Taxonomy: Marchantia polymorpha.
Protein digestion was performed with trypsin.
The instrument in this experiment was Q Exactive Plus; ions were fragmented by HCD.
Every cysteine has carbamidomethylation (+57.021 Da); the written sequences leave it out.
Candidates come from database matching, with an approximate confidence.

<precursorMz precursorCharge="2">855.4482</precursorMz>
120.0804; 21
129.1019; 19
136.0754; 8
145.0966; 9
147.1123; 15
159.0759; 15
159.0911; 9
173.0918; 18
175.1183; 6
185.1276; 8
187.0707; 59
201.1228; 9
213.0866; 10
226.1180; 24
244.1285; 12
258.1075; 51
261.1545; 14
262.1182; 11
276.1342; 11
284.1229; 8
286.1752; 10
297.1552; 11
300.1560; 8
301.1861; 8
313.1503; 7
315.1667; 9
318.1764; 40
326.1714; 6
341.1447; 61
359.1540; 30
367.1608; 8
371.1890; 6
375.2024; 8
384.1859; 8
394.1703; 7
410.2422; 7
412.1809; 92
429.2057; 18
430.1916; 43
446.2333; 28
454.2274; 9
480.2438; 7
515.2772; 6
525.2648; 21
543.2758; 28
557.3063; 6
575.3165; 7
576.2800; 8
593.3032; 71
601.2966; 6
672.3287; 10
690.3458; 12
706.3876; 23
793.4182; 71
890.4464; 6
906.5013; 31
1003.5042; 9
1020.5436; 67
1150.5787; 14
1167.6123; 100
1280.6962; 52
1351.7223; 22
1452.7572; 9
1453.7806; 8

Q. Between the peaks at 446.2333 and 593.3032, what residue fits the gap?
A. Observed 147.0699, residue mass 147.0684, matched to phenylalanine (F).

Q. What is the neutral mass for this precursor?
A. It comes to 1708.882 Da, via (m/z − 1.00728) × 2.

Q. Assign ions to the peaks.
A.
120.0804  imm(F)
129.1019  y1-H2O
145.0966  int. AT-CO
147.1123  y1
159.0759  a2
173.0918  int. AT
185.1276  int. AL
187.0707  b2
201.1228  int. LS
244.1285  y2-NH3
258.1075  b3
261.1545  y2
262.1182  int. FN
276.1342  int. FQ
286.1752  int. TAL
297.1552  int. NLS-H2O
315.1667  int. NLS
318.1764  y3
341.1447  b4-H2O
359.1540  b4
375.2024  int. LFN
412.1809  b5-H2O
429.2057  y4-NH3
430.1916  b5
446.2333  y4
515.2772  a6
525.2648  b6-H2O
543.2758  b6
576.2800  y5-NH3
593.3032  y5
672.3287  b7-H2O
690.3458  b7
706.3876  y6
793.4182  y7
906.5013  y8
1020.5436  y9
1150.5787  y10-NH3
1167.6123  y10
1280.6962  y11
1351.7223  y12

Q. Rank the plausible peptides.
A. DAATALFNLSIFQGNK, probability 99%

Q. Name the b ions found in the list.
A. b2, b3, b4, b5, b6 and b7.

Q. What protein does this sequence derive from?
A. RING-type E3 ubiquitin transferase (AXG93_3352s1000, A0A176VB93), residues 512 to 527 (shared; other genes: 2).

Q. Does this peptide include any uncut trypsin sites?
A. No missed sites.

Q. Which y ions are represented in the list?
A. y1, y2, y3, y4, y5, y6, y7, y8, y9, y10, y11 and y12.